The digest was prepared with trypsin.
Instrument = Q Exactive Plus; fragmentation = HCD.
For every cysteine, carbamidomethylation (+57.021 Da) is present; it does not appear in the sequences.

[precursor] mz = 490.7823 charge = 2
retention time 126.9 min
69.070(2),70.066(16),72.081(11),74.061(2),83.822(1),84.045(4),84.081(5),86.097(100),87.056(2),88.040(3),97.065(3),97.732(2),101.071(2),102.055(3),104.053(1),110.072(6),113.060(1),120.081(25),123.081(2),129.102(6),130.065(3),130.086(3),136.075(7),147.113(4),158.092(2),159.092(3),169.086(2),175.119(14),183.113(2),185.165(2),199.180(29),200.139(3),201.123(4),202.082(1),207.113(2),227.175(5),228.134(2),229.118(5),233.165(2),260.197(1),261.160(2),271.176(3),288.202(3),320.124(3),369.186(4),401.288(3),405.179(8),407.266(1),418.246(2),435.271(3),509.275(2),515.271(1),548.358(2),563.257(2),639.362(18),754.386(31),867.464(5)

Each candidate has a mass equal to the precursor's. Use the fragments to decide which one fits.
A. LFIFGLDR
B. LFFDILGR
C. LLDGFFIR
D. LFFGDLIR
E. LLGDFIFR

C fits best. Tally of matched b and y ions: 3 for A, 3 for B, 7 for C, 5 for D and 5 for E.

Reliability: 0.99
Ions assigned:
ion	m/z
L/I immonium	86.097
D immonium	88.040
F immonium	120.081
y1-NH3	158.092
y1	175.119
a2	199.180
internal-LD-CO	201.123
b2	227.175
internal-LD	229.118
internal-FI-CO	233.165
internal-FI	261.160
y2-NH3	271.176
y2	288.202
internal-DGF	320.124
y6-NH3++	369.186
y3-NH3	418.246
y3	435.271
y5	639.362
y6	754.386
y7	867.464